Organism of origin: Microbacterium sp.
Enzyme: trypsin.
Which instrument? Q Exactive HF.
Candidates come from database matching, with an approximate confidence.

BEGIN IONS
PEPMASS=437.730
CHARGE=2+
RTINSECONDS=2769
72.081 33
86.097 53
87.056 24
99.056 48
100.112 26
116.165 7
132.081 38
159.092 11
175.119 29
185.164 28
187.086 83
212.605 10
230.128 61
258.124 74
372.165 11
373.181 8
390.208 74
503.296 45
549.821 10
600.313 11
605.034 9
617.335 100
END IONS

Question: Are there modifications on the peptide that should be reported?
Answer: None to report.

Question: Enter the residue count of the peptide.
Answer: Peptide length = 8 residues.

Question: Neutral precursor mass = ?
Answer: Multiplying (m/z − 1.00728) by 2 gives a neutral mass of 873.445 Da.

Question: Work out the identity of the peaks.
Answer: 86.097 -> imm L/I, 87.056 -> imm N, 159.092 -> imm W, 175.119 -> y1, 230.128 -> a2, 258.124 -> b2, 372.165 -> b3, 373.181 -> y4-NH3, 390.208 -> y4, 503.296 -> y5, 600.313 -> y6-NH3, 617.335 -> y6

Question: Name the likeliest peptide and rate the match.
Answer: AWNLGTGR
Reliability: 99%

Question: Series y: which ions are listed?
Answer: y1, y4, y5 and y6.

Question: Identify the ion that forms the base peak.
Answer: The ion observed at m/z 617.335 is y6. It represents the last 6 residues (NLGTGR), charge 1+.

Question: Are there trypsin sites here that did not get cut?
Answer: None were missed.